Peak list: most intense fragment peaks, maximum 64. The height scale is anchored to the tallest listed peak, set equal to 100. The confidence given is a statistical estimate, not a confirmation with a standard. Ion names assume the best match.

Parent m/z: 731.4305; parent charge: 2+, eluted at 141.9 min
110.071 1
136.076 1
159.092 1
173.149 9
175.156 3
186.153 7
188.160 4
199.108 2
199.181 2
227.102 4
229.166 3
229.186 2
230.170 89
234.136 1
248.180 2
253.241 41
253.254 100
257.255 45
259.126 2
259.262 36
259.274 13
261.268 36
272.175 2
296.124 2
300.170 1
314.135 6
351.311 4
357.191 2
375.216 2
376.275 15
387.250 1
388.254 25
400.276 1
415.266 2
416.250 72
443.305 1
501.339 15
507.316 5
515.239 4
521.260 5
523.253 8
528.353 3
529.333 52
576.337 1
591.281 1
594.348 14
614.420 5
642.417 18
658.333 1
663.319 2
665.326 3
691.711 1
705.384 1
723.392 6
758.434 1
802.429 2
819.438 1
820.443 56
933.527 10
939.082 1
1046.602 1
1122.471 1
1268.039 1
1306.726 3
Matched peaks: y1 376.275, y2 507.316, y3 594.348, y4 723.392, y5 820.443, y6 933.527, y7 1046.602, b1 416.250, b2 529.333, b3 642.417, y3-H2O 576.337, y4-H2O 705.384, y5-H2O 802.429, a1 388.254, a2 501.339, a3 614.420, internal PES-H2O 296.124, internal PES 314.135, W immonium 159.092, intact tag 230.170
ID: [TMT6plex]-WIIPESMK[TMT6plex]
Conf.: high, 99%
Not ruled out: -
Modified residues: a TMT 6/10/11-plex tag on the N-terminus and a TMT 6/10/11-plex tag on K8
Intensity explained: 52%

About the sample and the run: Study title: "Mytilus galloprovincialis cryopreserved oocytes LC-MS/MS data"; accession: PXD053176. The origin of the sample is Mytilus galloprovincialis. Digest: trypsin. The spectra were recorded on LTQ Orbitrap Elite.